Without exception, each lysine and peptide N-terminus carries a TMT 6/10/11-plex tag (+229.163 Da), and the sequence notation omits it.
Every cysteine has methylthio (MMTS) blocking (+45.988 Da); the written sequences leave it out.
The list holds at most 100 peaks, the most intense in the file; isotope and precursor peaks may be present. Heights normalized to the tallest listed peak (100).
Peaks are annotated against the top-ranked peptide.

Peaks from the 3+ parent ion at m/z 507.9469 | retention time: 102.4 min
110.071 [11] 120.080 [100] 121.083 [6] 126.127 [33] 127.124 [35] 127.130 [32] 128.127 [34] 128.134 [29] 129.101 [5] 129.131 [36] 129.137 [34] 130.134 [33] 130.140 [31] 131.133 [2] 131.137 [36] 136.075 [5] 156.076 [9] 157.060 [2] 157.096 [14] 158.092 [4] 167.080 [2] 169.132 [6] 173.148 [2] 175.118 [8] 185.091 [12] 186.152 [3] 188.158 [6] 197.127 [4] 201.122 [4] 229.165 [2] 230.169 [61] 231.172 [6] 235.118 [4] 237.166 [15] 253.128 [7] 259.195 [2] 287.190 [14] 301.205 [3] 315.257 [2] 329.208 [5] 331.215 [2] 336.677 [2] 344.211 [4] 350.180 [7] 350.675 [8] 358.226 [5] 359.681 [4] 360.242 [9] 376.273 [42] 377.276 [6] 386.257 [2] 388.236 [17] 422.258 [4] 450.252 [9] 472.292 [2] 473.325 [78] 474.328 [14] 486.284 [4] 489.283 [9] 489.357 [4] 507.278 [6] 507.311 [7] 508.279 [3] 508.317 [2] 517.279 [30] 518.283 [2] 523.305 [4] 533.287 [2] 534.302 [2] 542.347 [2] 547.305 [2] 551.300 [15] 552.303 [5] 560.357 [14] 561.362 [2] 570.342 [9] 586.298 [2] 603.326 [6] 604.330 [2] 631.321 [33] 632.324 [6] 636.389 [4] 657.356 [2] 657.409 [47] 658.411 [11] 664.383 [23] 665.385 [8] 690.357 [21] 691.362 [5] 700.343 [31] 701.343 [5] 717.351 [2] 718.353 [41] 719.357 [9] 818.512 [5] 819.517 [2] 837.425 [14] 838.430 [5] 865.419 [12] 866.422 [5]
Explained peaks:
mz,ion
376.273,y1 +K
473.325,y2 +P
237.166,y2²⁺
560.357,y3 +S
657.409,y4 +P
329.208,y4²⁺
287.190,b1 +G
388.236,b2 +T
517.279,b3 +E
631.321,b4 +N
718.353,b5 +S
865.419,b6 +F
542.347,y3-H2O
700.343,b5-H2O
259.195,a1
360.242,a2
489.283,a3
603.326,a4
690.357,a5
837.425,a6
157.096,int. PS-CO
167.080,int. PS-H2O
185.091,int. PS
120.080,immonium F
230.169,intact tag
126.127,tag reporter
127.124,tag reporter
127.130,tag reporter
128.127,tag reporter
128.134,tag reporter
129.131,tag reporter
129.137,tag reporter
130.134,tag reporter
130.140,tag reporter
131.133,tag reporter
131.137,tag reporter
121.083,immonium F isotope
231.172,intact tag isotope
377.276,y1 isotope
474.328,y2 isotope
518.283,b3 isotope
561.362,y3 isotope
604.330,a4 isotope
632.324,b4 isotope
658.411,y4 isotope
691.362,a5 isotope
701.343,b5-H2O isotope
719.357,b5 isotope
838.430,a6 isotope
866.422,b6 isotope
Match: GTENSFPSPK (firm, 99%)
Formula: C62[13C]8H110N14[15N]2O21 | Calculated monoisotopic mass: 1520.8241 Da | Intensity explained: 81% | Observed mass: 1520.819 Da | Residues whose order the peaks leave open: none

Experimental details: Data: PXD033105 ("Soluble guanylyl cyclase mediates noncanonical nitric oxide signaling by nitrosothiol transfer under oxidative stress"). Species listed for the study: Mus musculus and Rattus norvegicus. Digest: trypsin. These spectra were measured on Q Exactive HF.